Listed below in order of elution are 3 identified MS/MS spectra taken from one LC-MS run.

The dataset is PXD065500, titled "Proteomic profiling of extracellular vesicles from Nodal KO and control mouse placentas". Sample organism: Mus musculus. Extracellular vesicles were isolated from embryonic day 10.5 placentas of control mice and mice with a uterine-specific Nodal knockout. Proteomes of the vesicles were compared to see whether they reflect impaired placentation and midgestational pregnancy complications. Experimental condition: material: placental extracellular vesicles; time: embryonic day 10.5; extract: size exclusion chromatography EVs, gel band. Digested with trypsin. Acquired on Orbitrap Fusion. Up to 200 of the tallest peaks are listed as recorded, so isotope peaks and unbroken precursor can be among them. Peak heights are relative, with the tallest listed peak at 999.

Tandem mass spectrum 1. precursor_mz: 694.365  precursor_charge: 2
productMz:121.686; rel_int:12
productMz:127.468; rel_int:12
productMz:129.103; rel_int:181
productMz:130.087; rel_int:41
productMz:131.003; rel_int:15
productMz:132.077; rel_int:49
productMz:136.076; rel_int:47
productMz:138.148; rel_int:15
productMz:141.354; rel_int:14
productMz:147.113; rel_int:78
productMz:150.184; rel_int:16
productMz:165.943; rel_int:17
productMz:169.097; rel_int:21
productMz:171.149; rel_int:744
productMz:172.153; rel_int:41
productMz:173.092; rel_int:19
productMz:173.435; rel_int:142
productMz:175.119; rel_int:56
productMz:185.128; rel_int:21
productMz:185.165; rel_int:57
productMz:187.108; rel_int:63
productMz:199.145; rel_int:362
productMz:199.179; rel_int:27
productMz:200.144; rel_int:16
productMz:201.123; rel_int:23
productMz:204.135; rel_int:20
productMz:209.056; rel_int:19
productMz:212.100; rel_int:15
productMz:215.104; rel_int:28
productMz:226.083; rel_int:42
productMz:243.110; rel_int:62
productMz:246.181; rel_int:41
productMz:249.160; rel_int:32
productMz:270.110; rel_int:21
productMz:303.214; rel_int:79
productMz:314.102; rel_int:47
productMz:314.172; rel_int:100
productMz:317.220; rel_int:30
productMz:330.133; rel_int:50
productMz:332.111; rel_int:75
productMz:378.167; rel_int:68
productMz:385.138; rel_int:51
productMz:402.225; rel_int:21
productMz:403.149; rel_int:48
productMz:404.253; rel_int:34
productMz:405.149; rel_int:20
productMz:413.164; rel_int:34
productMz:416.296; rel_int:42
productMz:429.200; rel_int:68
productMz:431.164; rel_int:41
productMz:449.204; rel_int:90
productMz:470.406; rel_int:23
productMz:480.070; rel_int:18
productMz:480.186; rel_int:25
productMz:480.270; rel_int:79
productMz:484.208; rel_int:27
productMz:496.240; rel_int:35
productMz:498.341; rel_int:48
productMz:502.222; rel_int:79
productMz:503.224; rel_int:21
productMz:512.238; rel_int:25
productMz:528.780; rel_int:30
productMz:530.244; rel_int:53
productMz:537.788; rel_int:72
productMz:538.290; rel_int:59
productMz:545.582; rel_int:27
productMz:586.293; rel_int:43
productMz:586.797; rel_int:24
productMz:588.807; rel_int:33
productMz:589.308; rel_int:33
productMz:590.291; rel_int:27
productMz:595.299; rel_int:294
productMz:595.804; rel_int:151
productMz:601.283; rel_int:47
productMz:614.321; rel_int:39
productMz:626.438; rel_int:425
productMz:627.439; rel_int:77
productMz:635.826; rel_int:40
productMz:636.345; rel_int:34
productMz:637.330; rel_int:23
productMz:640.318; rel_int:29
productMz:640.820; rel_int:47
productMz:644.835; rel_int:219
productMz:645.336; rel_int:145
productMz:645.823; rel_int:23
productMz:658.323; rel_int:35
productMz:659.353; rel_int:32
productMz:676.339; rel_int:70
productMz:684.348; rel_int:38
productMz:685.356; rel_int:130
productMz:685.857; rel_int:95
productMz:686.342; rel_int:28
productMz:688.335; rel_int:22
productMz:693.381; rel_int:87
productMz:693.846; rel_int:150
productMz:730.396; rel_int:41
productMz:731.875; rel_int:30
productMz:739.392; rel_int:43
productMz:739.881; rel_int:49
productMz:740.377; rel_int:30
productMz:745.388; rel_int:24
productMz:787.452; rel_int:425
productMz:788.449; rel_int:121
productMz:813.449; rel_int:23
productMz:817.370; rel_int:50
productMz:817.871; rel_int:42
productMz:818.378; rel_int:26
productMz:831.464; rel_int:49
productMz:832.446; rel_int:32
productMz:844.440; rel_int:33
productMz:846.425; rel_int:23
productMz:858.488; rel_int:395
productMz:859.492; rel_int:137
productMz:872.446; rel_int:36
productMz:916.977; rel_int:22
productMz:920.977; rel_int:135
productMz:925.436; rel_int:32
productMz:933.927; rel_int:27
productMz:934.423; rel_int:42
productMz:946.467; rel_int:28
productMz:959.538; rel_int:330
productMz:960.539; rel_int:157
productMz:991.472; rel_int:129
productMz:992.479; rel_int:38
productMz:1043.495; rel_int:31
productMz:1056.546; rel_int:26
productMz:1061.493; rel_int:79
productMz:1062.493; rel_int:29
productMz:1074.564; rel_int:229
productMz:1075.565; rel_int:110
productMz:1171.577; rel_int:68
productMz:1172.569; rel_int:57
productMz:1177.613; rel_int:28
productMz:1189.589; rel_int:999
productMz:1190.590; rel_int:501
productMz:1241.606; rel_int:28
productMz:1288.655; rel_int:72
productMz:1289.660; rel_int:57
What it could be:
* VVDDTAC[+58.0055]PLLRK	90%
Protein's organism: Mus musculus
Annotated peaks: 147.113 y1 | 303.214 y2 | 416.296 y3 | 626.438 y5 | 787.452 y6 | 858.488 y7 | 959.538 y8 | 480.270 y8²⁺ | 1074.564 y9 | 537.788 y9²⁺ | 1189.589 y10 | 595.299 y10²⁺ | 1288.655 y11 | 644.835 y11²⁺ | 199.145 b2 | 314.172 b3 | 429.200 b4 | 530.244 b5 | 601.283 b6 | 129.103 y1-H2O | 130.087 y1-NH3 | 1056.546 y9-H2O | 528.780 y9-H2O²⁺ | 1171.577 y10-H2O | 586.293 y10-H2O²⁺ | 635.826 y11-H2O²⁺ | 512.238 b5-H2O | 171.149 a2 | 685.356 p-H2O²⁺ | 173.092 int. TA | 187.108 int. VD-CO | 215.104 int. VD | 314.102 int. DDT-H2O | 330.133 int. VDD | 332.111 int. DDT | 403.149 int. DDTA | 431.164 int. TAC[+58.0055]P | 172.153 a2 M+1 | 200.144 b2 M+1 | 538.290 y9²⁺ M+1 | 586.797 y10-H2O²⁺ M+1 | 595.804 y10²⁺ M+1 | 627.439 y5 M+1 | 645.336 y11²⁺ M+1 | 685.857 p-H2O²⁺ M+1 | 788.449 y6 M+1 | 859.492 y7 M+1 | 960.539 y8 M+1 | 1075.565 y9 M+1 | 1172.569 y10-H2O M+1 | 1190.590 y10 M+1 | 1289.660 y11 M+1

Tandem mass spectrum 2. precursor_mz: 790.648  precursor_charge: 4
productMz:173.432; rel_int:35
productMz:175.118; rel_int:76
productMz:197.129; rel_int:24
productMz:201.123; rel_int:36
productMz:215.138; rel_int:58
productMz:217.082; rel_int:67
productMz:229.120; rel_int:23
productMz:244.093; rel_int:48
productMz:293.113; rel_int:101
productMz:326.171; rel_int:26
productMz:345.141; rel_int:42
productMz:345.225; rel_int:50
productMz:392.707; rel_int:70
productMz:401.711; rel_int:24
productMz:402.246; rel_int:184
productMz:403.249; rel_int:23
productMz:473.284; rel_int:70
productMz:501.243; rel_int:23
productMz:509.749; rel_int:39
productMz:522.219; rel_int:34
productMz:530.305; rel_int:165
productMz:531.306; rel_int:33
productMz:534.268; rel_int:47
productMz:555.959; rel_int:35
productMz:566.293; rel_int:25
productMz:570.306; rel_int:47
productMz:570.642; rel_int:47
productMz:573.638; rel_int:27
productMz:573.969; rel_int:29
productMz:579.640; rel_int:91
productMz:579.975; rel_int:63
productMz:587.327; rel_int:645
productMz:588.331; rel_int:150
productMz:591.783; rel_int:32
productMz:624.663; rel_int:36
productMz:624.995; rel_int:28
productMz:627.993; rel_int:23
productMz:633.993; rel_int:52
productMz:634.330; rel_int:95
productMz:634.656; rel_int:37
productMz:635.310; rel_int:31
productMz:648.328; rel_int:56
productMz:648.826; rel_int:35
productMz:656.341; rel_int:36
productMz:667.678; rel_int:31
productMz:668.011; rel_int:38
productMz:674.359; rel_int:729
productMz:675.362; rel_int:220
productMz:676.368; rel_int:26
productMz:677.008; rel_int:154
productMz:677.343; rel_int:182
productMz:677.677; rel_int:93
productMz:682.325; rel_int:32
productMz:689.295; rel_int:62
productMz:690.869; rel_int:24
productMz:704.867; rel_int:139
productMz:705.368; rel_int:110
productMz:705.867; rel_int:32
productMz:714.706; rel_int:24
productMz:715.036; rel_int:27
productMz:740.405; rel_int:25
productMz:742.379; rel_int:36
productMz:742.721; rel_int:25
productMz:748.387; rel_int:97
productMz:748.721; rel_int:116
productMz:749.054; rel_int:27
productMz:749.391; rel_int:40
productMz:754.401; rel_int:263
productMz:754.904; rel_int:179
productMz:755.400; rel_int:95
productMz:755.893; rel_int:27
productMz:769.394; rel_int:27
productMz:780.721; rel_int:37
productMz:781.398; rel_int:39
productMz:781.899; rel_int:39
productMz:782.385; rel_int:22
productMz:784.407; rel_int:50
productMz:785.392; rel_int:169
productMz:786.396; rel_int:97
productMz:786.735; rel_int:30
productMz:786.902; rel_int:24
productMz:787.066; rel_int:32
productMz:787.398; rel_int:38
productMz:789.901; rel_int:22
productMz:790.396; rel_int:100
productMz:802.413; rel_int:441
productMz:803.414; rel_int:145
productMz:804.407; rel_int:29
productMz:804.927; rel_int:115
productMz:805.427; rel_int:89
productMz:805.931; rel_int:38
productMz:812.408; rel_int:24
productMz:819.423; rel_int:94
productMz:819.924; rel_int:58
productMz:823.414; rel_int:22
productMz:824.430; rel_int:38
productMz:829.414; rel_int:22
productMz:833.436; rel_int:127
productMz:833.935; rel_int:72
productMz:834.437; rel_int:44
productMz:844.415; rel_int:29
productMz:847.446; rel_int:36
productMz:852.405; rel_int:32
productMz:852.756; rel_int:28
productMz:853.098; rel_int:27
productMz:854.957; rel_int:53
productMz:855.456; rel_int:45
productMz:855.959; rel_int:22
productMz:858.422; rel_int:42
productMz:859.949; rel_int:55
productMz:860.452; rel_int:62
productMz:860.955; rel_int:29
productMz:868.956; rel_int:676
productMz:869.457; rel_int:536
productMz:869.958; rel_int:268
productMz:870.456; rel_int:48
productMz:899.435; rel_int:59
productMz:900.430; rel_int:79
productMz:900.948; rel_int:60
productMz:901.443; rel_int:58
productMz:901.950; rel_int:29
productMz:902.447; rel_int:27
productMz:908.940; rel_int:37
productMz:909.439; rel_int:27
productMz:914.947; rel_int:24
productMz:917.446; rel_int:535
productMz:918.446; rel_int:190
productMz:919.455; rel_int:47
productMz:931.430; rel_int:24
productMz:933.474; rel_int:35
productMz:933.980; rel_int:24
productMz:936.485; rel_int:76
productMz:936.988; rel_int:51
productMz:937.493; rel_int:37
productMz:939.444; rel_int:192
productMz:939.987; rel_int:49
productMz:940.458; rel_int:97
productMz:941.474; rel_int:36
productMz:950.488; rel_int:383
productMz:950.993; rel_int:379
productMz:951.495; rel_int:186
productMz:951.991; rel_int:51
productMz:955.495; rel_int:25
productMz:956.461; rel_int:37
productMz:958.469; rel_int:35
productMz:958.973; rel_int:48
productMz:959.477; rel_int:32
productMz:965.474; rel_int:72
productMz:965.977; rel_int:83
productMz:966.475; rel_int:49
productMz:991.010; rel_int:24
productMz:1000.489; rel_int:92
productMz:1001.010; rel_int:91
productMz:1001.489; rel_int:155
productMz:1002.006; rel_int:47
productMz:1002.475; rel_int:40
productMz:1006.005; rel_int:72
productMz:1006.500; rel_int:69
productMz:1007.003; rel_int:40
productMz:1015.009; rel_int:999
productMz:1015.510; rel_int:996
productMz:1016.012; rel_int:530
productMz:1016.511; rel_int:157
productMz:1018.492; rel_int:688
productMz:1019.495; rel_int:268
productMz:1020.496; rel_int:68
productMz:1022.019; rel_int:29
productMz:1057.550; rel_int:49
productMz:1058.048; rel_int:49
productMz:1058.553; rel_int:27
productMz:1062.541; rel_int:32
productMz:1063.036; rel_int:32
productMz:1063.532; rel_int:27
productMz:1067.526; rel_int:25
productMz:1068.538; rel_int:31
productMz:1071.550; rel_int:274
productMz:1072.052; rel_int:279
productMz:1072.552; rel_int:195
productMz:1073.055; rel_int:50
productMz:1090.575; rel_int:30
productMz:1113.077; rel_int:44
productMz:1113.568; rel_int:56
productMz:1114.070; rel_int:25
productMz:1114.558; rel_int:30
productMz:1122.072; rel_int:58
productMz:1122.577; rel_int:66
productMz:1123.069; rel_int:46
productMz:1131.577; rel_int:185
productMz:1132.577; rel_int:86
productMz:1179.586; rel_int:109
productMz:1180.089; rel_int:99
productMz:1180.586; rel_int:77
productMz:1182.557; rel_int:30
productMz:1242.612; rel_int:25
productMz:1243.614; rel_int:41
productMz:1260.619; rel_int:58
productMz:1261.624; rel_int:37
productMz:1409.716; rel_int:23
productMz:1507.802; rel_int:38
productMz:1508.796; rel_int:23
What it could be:
* C[+58.0055]LREEIHKDLLVTGAYEITDQSGGAGGLR	90%
Annotated peaks: 175.118 y1 | 345.225 y3 | 402.246 y4 | 473.284 y5 | 530.305 y6 | 587.327 y7 | 674.359 y8 | 802.413 y9 | 401.711 y9²⁺ | 917.446 y10 | 1018.492 y11 | 509.749 y11²⁺ | 1131.577 y12 | 566.293 y12²⁺ | 1260.619 y13 | 824.430 y24³⁺ | 689.295 b5 | 939.444 b7 | 1067.526 b8 | 534.268 b8²⁺ | 1182.557 b9 | 591.783 b9²⁺ | 648.328 b10²⁺ | 704.867 b11²⁺ | 1507.802 b12 | 754.401 b12²⁺ | 804.927 b13²⁺ | 833.436 b14²⁺ | 555.959 b14³⁺ | 868.956 b15²⁺ | 579.640 b15³⁺ | 950.488 b16²⁺ | 633.993 b16³⁺ | 1015.009 b17²⁺ | 677.008 b17³⁺ | 1071.550 b18²⁺ | 714.706 b18³⁺ | 1122.072 b19²⁺ | 748.387 b19³⁺ | 1179.586 b20²⁺ | 1243.614 b21²⁺ | 829.414 b21³⁺ | 858.422 b22³⁺ | 570.306 y7-NH3 | 784.407 y9-H2O | 785.392 y9-NH3 | 392.707 y9-H2O²⁺ | 899.435 y10-H2O | 1000.489 y11-H2O | 1242.612 y13-H2O | 859.949 b15-H2O²⁺ | 941.474 b16-H2O²⁺ | 1006.005 b17-H2O²⁺ | 1062.541 b18-H2O²⁺ | 1113.077 b19-H2O²⁺ | 197.129 int. IT-H2O | 201.123 int. VT | 215.138 int. IT | 217.082 int. TD | 229.120 int. DL | 244.093 int. DQ | 293.113 int. YE | 345.141 int. TDQ | 403.249 y4 M+1 | 531.306 y6 M+1 | 579.975 b15³⁺ M+1 | 588.331 y7 M+1 | 634.330 b16³⁺ M+1 | 634.656 b16³⁺ M+2 | 648.826 b10²⁺ M+1 | 675.362 y8 M+1 | 676.368 y8 M+2 | 677.343 b17³⁺ M+1 | 677.677 b17³⁺ M+2 | 705.368 b11²⁺ M+1 | 705.867 b11²⁺ M+2 | 715.036 b18³⁺ M+1 | 748.721 b19³⁺ M+1 | 749.054 b19³⁺ M+2 | 749.391 b19³⁺ M+3 | 754.904 b12²⁺ M+1 | 755.400 b12²⁺ M+2 | 755.893 b12²⁺ M+3 | 786.396 y9-NH3 M+1 | 803.414 y9 M+1 | 804.407 y9 M+2 | 805.427 b13²⁺ M+1 | 805.931 b13²⁺ M+2 | 833.935 b14²⁺ M+1 | 834.437 b14²⁺ M+2 | 860.452 b15-H2O²⁺ M+1 | 860.955 b15-H2O²⁺ M+2 | 869.457 b15²⁺ M+1 | 869.958 b15²⁺ M+2 | 870.456 b15²⁺ M+3 | 918.446 y10 M+1 | 919.455 y10 M+2 | 940.458 b7 M+1 | 950.993 b16²⁺ M+1 | 951.495 b16²⁺ M+2 | 951.991 b16²⁺ M+3 | 1006.500 b17-H2O²⁺ M+1 | 1007.003 b17-H2O²⁺ M+2 | 1015.510 b17²⁺ M+1 | 1016.012 b17²⁺ M+2 | 1016.511 b17²⁺ M+3 | 1019.495 y11 M+1 | 1020.496 y11 M+2 | 1063.036 b18-H2O²⁺ M+1 | 1063.532 b18-H2O²⁺ M+2 | 1068.538 b8 M+1 | 1072.052 b18²⁺ M+1 | 1072.552 b18²⁺ M+2 | 1073.055 b18²⁺ M+3 | 1113.568 b19-H2O²⁺ M+1 | 1114.070 b19-H2O²⁺ M+2 | 1114.558 b19-H2O²⁺ M+3 | 1122.577 b19²⁺ M+1 | 1123.069 b19²⁺ M+2 | 1132.577 y12 M+1 | 1180.089 b20²⁺ M+1 | 1180.586 b20²⁺ M+2 | 1261.624 y13 M+1 | 1508.796 b12 M+1

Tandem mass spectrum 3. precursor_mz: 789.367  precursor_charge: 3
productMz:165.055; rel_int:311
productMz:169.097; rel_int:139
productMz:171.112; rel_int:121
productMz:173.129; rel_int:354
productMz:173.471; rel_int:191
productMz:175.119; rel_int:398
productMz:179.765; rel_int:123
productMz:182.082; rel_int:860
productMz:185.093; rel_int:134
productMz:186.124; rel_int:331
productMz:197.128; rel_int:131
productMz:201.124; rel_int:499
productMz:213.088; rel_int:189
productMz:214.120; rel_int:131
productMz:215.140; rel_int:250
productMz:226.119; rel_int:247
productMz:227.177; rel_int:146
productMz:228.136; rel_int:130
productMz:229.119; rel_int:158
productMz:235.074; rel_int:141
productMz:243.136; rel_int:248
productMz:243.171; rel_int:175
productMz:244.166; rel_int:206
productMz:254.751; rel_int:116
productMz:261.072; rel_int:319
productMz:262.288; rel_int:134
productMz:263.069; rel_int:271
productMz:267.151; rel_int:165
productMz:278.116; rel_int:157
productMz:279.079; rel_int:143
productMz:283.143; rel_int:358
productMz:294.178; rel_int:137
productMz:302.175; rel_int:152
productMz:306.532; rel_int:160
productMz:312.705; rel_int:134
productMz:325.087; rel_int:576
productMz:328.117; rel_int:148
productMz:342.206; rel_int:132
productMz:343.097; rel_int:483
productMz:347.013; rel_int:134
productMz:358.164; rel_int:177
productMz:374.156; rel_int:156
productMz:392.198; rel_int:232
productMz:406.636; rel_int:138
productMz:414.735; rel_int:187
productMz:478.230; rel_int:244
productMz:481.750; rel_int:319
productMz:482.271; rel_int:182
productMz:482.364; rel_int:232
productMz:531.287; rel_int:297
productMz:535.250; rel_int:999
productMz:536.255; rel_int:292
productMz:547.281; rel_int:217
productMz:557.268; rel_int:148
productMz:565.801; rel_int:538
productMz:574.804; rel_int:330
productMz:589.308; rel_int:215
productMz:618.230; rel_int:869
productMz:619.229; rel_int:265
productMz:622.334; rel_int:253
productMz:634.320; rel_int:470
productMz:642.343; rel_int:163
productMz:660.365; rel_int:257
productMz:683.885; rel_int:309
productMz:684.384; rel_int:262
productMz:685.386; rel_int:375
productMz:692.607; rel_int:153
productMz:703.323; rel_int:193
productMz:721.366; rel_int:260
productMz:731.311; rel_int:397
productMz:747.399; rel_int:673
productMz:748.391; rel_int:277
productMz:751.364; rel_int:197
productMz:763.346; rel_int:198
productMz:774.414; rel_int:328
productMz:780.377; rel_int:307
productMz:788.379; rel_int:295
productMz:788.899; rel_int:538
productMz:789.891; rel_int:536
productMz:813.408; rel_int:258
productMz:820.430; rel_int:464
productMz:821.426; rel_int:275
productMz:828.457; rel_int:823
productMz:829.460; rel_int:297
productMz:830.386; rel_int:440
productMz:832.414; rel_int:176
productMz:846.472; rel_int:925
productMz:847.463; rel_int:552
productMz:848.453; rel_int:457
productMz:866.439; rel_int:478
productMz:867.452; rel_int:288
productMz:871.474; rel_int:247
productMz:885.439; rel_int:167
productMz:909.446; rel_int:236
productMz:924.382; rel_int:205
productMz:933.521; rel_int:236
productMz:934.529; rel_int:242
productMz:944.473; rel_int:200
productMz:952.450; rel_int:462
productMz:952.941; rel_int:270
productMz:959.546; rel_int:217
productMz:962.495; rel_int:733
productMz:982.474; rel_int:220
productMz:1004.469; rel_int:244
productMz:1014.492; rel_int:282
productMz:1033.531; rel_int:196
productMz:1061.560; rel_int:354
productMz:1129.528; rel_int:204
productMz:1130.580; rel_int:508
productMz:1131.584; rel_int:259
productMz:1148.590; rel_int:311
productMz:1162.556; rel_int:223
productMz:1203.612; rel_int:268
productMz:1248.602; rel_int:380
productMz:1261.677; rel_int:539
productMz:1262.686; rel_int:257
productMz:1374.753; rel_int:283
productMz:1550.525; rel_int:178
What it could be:
* STGKPTLYNVSLIMSDTGGTC[+58.0055]Y	90%
Protein's organism: Mus musculus
Annotated peaks: 182.082 y1 | 343.097 y2 | 685.386 b7 | 848.453 b8 | 962.495 b9 | 481.750 b9²⁺ | 1061.560 b10 | 531.287 b10²⁺ | 1148.590 b11 | 574.804 b11²⁺ | 1261.677 b12 | 1374.753 b13 | 325.087 y2-H2O | 944.473 b9-H2O | 1130.580 b11-H2O | 565.801 b11-H2O²⁺ | 622.334 b12-H2O²⁺ | 1131.584 b11-H2O M+1 | 1262.686 b12 M+1